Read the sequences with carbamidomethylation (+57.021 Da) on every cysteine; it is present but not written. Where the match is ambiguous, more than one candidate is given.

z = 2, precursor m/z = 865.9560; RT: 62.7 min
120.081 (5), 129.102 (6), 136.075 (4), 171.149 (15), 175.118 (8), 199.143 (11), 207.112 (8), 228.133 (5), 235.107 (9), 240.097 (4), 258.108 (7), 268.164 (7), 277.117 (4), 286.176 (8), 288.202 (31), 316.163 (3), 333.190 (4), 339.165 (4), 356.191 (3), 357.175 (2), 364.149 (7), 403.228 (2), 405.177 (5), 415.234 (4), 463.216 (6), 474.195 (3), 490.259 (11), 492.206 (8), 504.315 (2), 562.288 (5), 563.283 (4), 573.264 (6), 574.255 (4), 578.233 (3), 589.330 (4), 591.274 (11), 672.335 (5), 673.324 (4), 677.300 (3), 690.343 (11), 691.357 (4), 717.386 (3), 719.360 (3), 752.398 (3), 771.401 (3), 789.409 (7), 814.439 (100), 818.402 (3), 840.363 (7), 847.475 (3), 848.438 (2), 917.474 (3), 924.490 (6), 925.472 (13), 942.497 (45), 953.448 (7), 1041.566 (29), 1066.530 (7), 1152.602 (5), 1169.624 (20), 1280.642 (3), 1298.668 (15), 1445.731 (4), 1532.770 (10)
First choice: VVSFEQVQPQVSDIR
ID confidence: near certain
Other contenders: n/a
PTMs: none; Share of listed intensity explained: 82%; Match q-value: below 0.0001; Measured neutral mass: 1729.897 Da; Residues whose order the peaks leave open: none
Fragment annotation:
y1	175.12
y2	288.20
y3	403.23
y4	490.26
y5	589.33
y6	717.39
y7	814.44
y8	942.50
y9	1041.57
y10	1169.62
y11	1298.67
y12	1445.73
y13	1532.77
b2	199.14
b3	286.18
b5	562.29
b6	690.34
b7	789.41
b8	917.47
y8-H2O	924.49
y8-NH3	925.47
y10-NH3	1152.60
b3-H2O	268.16
b4-H2O	415.23
b6-H2O	672.34
b7-H2O	771.40
a2	171.15
int(SF-CO)	207.11
int(QV)	228.13
int(SF)	235.11
int(EQ-H2O)	240.10
int(EQ)	258.11
int(FE)	277.12
int(EQV-H2O)	339.17
int(QVQ)	356.19
int(EQV)	357.18
int(SFE)	364.15
int(FEQ)	405.18
int(VSFE)	463.22
int(SFEQ)	492.21
F immonium	120.08
Another precursor seems to contribute: YSNSDVIIYVGCGER, charge 2, m/z 866.40; its peaks: y5 578.23, y6 677.30, y7 840.36, y8 953.45, y9 1066.53

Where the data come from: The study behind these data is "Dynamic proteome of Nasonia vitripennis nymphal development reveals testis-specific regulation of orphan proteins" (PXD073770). The sample originates from Nasonia vitripennis. The digest was prepared with trypsin. Measured on Q Exactive HF.